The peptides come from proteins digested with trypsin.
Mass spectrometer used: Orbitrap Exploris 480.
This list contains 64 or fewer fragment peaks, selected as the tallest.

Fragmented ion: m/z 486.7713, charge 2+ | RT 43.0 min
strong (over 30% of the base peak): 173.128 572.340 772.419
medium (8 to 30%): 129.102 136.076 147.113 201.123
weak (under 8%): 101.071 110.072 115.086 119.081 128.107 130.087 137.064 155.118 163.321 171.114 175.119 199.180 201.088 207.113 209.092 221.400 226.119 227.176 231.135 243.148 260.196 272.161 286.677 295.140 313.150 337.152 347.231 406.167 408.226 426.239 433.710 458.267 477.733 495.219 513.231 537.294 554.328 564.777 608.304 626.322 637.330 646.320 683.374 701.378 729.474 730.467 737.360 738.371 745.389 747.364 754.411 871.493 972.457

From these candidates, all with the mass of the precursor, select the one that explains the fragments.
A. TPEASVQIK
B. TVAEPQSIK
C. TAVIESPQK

Chosen: B (TVAEPQSIK).

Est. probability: 99%
Explained peaks: 101.071 [Q immonium]; 129.102 [y1-H2O]; 130.087 [y1-NH3]; 147.113 [y1]; 171.114 [internal VA]; 173.128 [a2]; 201.088 [internal AE]; 201.123 [b2]; 226.119 [internal PQ]; 260.196 [y2]; 272.161 [b3]; 286.677 [y5 2+]; 295.140 [internal PQS-H2O]; 313.150 [internal PQS]; 347.231 [y3]; 458.267 [y4-NH3]; 554.328 [y5-H2O]; 572.340 [y5]; 608.304 [b6-H2O]; 626.322 [b6]; 683.374 [y6-H2O]; 701.378 [y6]; 754.411 [y7-H2O]; 772.419 [y7]; 871.493 [y8]